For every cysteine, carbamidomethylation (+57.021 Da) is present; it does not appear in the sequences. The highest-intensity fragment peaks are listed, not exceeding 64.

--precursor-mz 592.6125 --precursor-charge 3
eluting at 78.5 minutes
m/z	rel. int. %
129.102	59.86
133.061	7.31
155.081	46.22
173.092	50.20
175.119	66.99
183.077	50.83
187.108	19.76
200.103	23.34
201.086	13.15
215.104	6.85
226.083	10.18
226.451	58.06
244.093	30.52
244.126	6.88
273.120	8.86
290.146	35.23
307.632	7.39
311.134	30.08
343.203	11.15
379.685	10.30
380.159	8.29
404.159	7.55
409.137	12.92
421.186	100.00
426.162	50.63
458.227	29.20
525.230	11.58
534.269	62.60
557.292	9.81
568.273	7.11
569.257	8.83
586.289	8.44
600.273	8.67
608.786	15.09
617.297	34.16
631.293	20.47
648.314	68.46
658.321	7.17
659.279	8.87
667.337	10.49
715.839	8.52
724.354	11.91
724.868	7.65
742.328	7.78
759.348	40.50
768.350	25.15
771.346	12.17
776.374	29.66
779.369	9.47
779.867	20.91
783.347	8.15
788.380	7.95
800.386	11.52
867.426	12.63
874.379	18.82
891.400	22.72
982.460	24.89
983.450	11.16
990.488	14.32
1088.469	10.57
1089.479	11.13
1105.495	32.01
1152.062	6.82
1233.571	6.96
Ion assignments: 173.092 [a2], 175.119 [y1], 183.077 [b2-H2O], 187.108 [int DV-CO], 200.103 [int AQ], 201.086 [b2], 215.104 [int DV], 244.093 [int QD], 273.120 [y2-NH3], 290.146 [y2], 311.134 [b3-H2O], 379.685 [y6-H2O^2], 404.159 [y3-NH3], 421.186 [y3], 426.162 [b4-H2O], 458.227 [int DVKD], 525.230 [b5-H2O], 534.269 [y4], 608.786 [y10-NH3^2], 617.297 [y10^2], 631.293 [y5-NH3], 648.314 [y5], 658.321 [y11-NH3^2], 715.839 [y12-NH3^2], 724.354 [y12^2], 759.348 [y6-NH3], 768.350 [b7-H2O], 776.374 [y6], 779.369 [y13-H2O^2], 779.867 [y13-NH3^2], 788.380 [y13^2], 867.426 [b8-H2O], 874.379 [y7-NH3], 891.400 [y7], 982.460 [b9-H2O], 1088.469 [y9-NH3], 1089.479 [y9-NH3+i], 1105.495 [y9]
Possible sequences:
* EAQDVKDVDQNLMDR 0.99
Modified residues: none; Calculated monoisotopic mass: 1774.8156 Da; Cleavages seen: 11 of 14; Protein match: Laminin subunit gamma-1 (LAMC1, P11047); Location: 1088-1102; Species: Homo sapiens

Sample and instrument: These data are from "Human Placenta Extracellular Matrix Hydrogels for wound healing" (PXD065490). Species: Homo sapiens. Sample details: material: decellularized placental extracellular matrix. Proteolytic enzyme: trypsin. Instrument used: Orbitrap Exploris 480.